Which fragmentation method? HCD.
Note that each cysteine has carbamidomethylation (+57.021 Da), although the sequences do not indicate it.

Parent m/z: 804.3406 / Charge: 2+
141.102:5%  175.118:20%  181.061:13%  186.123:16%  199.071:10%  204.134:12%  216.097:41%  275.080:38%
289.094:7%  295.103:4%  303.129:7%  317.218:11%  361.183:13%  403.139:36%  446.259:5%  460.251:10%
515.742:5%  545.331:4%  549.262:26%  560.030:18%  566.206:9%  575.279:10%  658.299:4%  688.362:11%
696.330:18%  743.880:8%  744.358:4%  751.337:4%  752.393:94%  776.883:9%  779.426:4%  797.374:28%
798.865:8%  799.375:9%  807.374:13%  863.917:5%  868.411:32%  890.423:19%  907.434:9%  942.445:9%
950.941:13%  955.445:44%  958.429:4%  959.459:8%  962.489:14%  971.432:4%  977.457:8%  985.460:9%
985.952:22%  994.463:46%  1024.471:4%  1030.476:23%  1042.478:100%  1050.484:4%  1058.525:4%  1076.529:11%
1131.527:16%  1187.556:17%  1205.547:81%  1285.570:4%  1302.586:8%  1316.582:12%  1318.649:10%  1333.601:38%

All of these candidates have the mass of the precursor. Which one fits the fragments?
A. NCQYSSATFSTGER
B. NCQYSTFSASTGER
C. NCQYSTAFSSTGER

It is A, NCQYSSATFSTGER. Looking at matched b and y ions, we get 13 for A, 10 for B and 10 for C.

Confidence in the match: very strong
Annotation:
y10 1042.478
y11 1205.547
y9 955.445
y12 1333.601
b2 275.080
b3 403.139
y8 868.411
y7 797.374
y5 549.262
y1 175.118
y6 696.330
y3 361.183
y12-NH3 1316.582
b4 566.206
internal CQ 289.094
y10-H2O 1024.471
y12-H2O++ 658.299